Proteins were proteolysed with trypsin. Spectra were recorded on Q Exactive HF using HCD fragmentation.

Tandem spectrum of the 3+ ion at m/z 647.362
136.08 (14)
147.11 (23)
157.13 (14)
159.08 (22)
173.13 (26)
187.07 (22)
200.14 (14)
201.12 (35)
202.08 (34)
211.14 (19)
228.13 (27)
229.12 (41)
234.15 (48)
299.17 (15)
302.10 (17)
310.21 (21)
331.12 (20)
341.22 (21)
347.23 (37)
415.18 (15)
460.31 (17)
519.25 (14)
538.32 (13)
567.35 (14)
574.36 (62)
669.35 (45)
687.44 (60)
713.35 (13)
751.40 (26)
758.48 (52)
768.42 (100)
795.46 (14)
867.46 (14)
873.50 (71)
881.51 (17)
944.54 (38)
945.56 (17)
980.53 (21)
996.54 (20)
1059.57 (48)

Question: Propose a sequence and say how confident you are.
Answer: SNEKPLVLDADAINILSK
Probability: 99%
Other contenders: none in contention

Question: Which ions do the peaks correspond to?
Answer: 147.11 is y1, 159.08 is int. DA-CO, 173.13 is int. LS-CO, 187.07 is int. DA, 200.14 is int. IN-CO, 201.12 is int. LS, 202.08 is b2, 211.14 is int. PL, 228.13 is int. IN, 229.12 is int. LD, 234.15 is y2, 299.17 is int. AIN, 302.10 is int. DAD, 310.21 is int. PLV, 331.12 is b3, 341.22 is int. INI, 347.23 is y3, 415.18 is int. LDAD, 460.31 is y4, 538.32 is int. PLVLD, 574.36 is y5, 669.35 is b6, 687.44 is y6, 751.40 is b7-NH3, 758.48 is y7, 768.42 is b7, 873.50 is y8, 881.51 is b8, 944.54 is y9, 996.54 is b9, 1059.57 is y10

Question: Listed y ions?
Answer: y1, y2, y3, y4, y5, y6, y7, y8, y9 and y10.